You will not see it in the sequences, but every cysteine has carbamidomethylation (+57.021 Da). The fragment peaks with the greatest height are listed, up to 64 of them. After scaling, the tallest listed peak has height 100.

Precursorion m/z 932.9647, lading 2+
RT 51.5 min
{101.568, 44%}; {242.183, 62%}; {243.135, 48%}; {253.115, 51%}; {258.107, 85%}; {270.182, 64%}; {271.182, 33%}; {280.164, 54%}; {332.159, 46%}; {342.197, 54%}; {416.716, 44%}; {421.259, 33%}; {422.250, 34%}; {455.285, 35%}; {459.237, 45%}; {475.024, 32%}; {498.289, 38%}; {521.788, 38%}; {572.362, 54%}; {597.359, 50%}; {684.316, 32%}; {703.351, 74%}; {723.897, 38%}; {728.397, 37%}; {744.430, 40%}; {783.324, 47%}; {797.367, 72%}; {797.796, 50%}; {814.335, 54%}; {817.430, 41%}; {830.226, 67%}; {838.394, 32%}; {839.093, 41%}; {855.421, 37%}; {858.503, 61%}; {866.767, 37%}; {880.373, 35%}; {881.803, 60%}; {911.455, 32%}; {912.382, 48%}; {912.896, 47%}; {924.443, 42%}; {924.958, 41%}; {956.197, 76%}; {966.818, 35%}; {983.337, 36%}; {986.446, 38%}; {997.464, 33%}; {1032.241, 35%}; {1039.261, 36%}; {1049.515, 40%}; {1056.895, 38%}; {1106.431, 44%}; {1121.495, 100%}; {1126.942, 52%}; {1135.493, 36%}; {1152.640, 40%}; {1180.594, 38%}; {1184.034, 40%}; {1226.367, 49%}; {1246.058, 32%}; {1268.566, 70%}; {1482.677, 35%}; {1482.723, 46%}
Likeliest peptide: (+43.01)-LILDVFCGSQMHFVR [80%]
Observed mass: 1863.915 Da
Matched peaks: 242.183 is a2, 270.182 is b2, 421.259 is y3, 498.289 is b4, 597.359 is b5, 684.316 is y11++, 744.430 is b6, 817.430 is y6, 924.443 is precursor-NH3++, 1121.495 is y9, 1268.566 is y10, 1482.677 is y12

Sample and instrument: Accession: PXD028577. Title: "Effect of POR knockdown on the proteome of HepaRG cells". Sample source (organism): Homo sapiens. Conditions of this sample: strain: HepaRG; material: differentiated HepaRG cells. Proteolysis: trypsin. MS/MS acquired on 6550 iFunnel Q-TOF LC/MS.